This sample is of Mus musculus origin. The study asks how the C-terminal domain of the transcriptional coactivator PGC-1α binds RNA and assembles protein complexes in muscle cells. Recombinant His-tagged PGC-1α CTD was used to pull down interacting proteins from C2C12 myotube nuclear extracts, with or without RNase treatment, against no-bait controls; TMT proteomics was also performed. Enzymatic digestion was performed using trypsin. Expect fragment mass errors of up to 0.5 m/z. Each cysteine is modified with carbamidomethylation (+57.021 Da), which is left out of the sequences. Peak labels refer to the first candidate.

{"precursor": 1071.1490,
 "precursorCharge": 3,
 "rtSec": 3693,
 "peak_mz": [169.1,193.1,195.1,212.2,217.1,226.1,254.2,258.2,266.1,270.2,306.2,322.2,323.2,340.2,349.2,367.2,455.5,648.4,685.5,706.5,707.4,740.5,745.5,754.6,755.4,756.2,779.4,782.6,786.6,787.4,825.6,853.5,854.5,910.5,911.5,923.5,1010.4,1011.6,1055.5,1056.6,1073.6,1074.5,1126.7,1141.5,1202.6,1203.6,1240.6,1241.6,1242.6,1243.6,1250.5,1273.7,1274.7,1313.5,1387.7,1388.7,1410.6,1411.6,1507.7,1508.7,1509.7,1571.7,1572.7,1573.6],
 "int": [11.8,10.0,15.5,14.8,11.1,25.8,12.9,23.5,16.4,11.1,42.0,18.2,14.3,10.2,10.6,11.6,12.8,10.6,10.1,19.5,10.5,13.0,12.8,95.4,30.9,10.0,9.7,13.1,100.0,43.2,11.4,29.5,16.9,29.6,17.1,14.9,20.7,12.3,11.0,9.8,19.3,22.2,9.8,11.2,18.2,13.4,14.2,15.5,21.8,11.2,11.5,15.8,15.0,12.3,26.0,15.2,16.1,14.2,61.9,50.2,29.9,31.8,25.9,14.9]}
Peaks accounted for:
| m/z | ion |
|---|---|
| 306.2 | y2 |
| 1074.5 | y10 |
| 1571.7 | y15 |
| 786.6 | y15²⁺ |
| 740.5 | b9 |
| 853.5 | b10 |
| 910.5 | b11 |
| 1073.6 | b12 |
| 1202.6 | b13 |
| 1273.7 | b14 |
| 1387.7 | b15 |
| 1141.5 | b25²⁺ |
| 1250.5 | b27²⁺ |
| 1055.5 | b12-H2O |
| 1241.6 | b27-H2O²⁺ |
| 217.1 | a2 |
| 854.5 | b10+i |
| 911.5 | b11+i |
| 1203.6 | b13+i |
| 1274.7 | b14+i |
| 1388.7 | b15+i |
| 1572.7 | y15+i |
Putative peptide: FPPLGGGGGIGYEANPGVPPATMSGSMM[+15.9949]GSDMR, uncertain; else FPPLGGGGGIGYEANPGVPPATMSGSM[+15.9949]MGSDMR, outside chance; else FPPLGGGGGIGYEANPGVPPATMSGSMMGSDM[+15.9949]R, outside chance
Taxon: Mus musculus